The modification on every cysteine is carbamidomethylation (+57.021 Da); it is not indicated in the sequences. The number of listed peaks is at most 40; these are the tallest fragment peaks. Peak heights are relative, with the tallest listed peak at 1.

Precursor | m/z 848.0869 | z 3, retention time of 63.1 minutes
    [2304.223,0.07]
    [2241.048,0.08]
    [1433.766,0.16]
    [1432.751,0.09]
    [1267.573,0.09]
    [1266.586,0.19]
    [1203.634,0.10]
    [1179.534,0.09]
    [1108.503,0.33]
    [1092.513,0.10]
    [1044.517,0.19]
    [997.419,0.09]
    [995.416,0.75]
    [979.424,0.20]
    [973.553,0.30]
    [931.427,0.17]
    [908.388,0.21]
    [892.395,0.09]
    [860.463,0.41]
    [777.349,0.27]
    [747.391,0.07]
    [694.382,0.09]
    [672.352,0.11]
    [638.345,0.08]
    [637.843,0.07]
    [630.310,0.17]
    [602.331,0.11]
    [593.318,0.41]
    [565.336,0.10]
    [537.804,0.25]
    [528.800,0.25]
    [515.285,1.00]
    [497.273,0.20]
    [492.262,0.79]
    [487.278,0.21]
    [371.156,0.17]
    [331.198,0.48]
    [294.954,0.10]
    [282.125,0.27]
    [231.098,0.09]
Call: WPPLPGTLLTEASALSMM[Oxidation]DPSPSK [probable]
Modifications: oxidation on M18; Formula: C113H180N26O36S2; Calculated mass: 2541.2495 Da; Backbone bonds with an ion: 9 of 23; From protein: von Willebrand factor C and EGF domain-containing protein (VWCE, Q96DN2); Residues: 887-910; Taxon: Homo sapiens; Observed mass: 2541.239 Da; Residues whose order the peaks leave open: W1-A12, P20-S21, P22-K24
Assigned peaks: y3 (331.198), y5 (515.285), y6 (630.310), y7 (777.349), y8 (908.388), y9 (995.416), y10 (1108.503), y11 (1179.534), y12 (1266.586), y5-H2O (497.273), y9-CH4SO (931.427), TE internal (231.098)

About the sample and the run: Organism of origin: Homo sapiens. The digesting enzyme was trypsin. Fragmented by HCD.